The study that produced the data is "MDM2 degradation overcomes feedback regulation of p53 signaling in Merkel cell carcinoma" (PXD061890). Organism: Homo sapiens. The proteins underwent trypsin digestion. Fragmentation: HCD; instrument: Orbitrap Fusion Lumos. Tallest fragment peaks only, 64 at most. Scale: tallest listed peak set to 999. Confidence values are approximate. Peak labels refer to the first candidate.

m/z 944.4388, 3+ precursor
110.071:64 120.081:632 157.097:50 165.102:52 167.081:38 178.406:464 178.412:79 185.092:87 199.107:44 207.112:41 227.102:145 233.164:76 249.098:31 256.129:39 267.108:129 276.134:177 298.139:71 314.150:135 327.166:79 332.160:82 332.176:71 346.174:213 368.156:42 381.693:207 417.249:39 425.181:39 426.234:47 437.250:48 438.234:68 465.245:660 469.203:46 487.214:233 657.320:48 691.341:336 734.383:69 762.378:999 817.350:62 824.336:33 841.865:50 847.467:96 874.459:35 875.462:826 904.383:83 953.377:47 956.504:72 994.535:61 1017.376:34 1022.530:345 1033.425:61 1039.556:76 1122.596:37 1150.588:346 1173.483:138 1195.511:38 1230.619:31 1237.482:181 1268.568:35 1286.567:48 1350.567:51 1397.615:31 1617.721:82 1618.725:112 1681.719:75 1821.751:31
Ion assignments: y4 (487.21) | y6 (657.32) | y7 (817.35) | y8 (904.38) | y9 (1033.43) | y11 (1237.48) | y12 (1350.57) | y15 (1681.72) | b1 (465.25) | b3 (691.34) | b4 (762.38) | b5 (875.46) | b6 (1022.53) | b7 (1150.59) | y4-H2O (469.20) | y11-CH4SO (1173.48) | y12-CH4SO (1286.57) | y15-CH4SO (1617.72) | b8-NH3 (1230.62) | a1 (437.25) | a4 (734.38) | a5 (847.47) | a6 (994.54) | a7 (1122.60) | internal PS-CO (157.10) | internal PS-H2O (167.08) | internal PS (185.09) | internal PE-CO (199.11) | internal PE (227.10) | internal HE-H2O (249.10) | internal HE (267.11) | internal FQ (276.13) | internal PEA (298.14) | internal PSF-H2O (314.15) | internal PSF (332.16) | internal HET (368.16) | Imm-H (110.07) | Imm-F (120.08) | y15-CH4SO iso1 (1618.73)
Leading candidate: [+304.2071]-C[+57.0215]PEALFQPSFLGM[+15.9949]ESC[+57.0215]GIHETT
Est. probability: 0.99
PTMs: a TMTpro tag on the N-terminus, carbamidomethylation on C1, oxidation on M13 and carbamidomethylation on C16; Chemical formula: C116[13C]7H188N28[15N]2O40S3; Precursor error: +0.3 ppm; Explained intensity: 77%; Cleavages seen: 13 of 21; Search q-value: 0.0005